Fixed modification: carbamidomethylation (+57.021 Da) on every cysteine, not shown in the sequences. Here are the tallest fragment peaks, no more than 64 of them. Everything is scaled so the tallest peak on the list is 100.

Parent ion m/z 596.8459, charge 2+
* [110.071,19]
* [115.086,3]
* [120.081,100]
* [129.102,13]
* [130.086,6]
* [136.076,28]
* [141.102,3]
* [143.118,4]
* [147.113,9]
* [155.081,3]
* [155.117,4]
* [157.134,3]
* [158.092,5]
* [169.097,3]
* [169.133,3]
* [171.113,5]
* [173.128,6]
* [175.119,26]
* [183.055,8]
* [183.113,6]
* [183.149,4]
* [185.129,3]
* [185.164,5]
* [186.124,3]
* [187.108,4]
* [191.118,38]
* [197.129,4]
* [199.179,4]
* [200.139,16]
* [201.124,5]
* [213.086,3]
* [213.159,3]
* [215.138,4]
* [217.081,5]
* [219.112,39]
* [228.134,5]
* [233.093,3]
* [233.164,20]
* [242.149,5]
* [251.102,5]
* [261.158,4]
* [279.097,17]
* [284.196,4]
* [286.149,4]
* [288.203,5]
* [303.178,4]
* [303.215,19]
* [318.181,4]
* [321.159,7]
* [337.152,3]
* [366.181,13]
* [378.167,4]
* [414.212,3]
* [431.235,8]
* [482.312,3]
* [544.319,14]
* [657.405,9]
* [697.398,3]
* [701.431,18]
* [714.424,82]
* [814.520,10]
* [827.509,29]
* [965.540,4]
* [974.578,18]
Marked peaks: 175.12 -> y1 +R, 303.18 -> y2 +Q, 431.24 -> y3 +Q, 544.32 -> y4 +L, 657.41 -> y5 +L, 714.42 -> y6 +G, 827.51 -> y7 +I, 974.58 -> y8 +F, 219.11 -> b2 +AF, 366.18 -> b3 +F, 158.09 -> y1-17, 286.15 -> y2-17, 414.21 -> y3-17, 697.40 -> y6-17, 191.12 -> a2, 143.12 -> internal IG-28, 171.11 -> internal IG, 233.16 -> internal FI-28, 242.15 -> internal LQ, 261.16 -> internal FI, 284.20 -> internal IGL, 318.18 -> internal FIG, 120.08 -> imm F
Candidate peptides:
1. AFFIGLLQQR, probability 99%
Chemical formula: C57H89N15O13 | Error: +0.7 ppm | Explained intensity: 61% | Bonds covered: 8 of 9 | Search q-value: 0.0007 | Neutral mass: 1191.677 Da | Order taken from the database: A1-F2

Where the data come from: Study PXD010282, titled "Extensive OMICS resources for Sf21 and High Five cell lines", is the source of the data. The study covers Spodoptera frugiperda and Trichoplusia ni. Recorded for this sample: strain: Sf21; material: cells; extract: tryptic peptides, high pH reversed-phase prefractionated; method: MaxQuant Andromeda peak list, HCD FTMS. The digestion used trypsin. The peak lists were processed by MaxQuant, which moves fragments of known charge to their 1+ m/z.